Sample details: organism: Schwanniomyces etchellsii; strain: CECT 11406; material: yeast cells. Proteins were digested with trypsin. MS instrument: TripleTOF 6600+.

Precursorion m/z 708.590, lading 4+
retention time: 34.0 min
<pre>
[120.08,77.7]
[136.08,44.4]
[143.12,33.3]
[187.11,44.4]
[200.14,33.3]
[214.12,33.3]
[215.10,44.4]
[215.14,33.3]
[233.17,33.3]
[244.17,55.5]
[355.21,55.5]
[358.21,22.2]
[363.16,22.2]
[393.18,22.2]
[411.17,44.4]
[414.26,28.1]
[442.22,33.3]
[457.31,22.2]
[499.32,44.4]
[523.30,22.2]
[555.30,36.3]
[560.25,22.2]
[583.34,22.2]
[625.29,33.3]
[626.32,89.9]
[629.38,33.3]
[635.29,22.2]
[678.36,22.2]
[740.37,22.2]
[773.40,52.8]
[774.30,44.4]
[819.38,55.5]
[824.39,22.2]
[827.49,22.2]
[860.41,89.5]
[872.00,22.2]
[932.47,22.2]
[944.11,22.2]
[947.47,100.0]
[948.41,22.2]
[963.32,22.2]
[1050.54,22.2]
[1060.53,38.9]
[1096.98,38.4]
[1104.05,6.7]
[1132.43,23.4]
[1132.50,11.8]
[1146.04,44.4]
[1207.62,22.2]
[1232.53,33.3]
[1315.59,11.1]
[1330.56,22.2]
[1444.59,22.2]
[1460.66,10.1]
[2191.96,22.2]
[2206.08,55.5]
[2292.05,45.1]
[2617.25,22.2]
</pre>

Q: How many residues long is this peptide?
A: A total of 25 residues.

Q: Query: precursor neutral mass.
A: M = (m/z − 1.00728) × 4 = 2830.331 Da.

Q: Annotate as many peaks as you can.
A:
mz,ion
355.21,y3
555.30,y5
626.32,y6
773.40,y7
860.41,y8
947.47,y9
1060.53,y10
1207.62,y11
2191.96,y19
1146.04,y20(2+)
2617.25,y23
215.10,b2
442.22,b4
200.14,y2-H2O
523.30,b5-H2O
1460.66,b13-NH3
187.11,a2
214.12,int NV
393.18,int SSFA
120.08,immonium F
136.08,immonium Y

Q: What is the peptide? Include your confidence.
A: {"VDLNVVDGYDHSYFFISSFAEAHAK": "99%"}

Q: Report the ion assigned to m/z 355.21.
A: The identity of the m/z 355.21 peak is y3: the last 3 residues (HAK), charge 1+.